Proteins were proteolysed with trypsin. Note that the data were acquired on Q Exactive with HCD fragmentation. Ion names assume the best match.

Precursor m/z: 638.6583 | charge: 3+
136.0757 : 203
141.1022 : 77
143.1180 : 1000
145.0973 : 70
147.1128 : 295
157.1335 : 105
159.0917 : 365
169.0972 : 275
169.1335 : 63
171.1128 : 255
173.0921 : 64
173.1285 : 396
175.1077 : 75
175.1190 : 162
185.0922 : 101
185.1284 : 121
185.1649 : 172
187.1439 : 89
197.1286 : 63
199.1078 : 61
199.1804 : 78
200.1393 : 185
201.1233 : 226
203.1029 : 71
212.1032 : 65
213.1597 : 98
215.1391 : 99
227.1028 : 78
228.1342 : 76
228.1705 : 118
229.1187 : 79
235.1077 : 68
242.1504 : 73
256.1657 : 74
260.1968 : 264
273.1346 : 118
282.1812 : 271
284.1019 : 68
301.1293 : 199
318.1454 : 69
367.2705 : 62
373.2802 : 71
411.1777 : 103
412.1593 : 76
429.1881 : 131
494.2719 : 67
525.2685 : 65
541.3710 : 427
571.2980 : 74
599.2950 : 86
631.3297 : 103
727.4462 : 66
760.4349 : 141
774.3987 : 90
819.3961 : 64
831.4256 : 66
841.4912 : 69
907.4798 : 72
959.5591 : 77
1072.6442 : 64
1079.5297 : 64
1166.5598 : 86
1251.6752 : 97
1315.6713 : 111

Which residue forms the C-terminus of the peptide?
Lysine [K].

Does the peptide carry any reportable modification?
Yes - oxidation on M9.

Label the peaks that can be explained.
136.0757,imm Y
143.1180,a2
147.1128,y1
159.0917,imm W
171.1128,b2
187.1439,y3^2
260.1968,y2
282.1812,int PAI
373.2802,y3
429.1881,int QYH
541.3710,y5
571.2980,a5
599.2950,b5
727.4462,y6
841.4912,y7
1251.6752,y11-CH4SO
1315.6713,y11

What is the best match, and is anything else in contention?
GIQYHPETM(ox)NWPAILK - 0.99

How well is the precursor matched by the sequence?
m/z (calc) = 638.6575; error = +1.3 ppm.

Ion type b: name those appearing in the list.
b2 and b5.

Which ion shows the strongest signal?
The ion observed at m/z 143.1180 is a2. It represents the first 2 residues (GI), charge 1+, minus CO.

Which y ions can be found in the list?
y1, y2, y3, y5, y6, y7 and y11.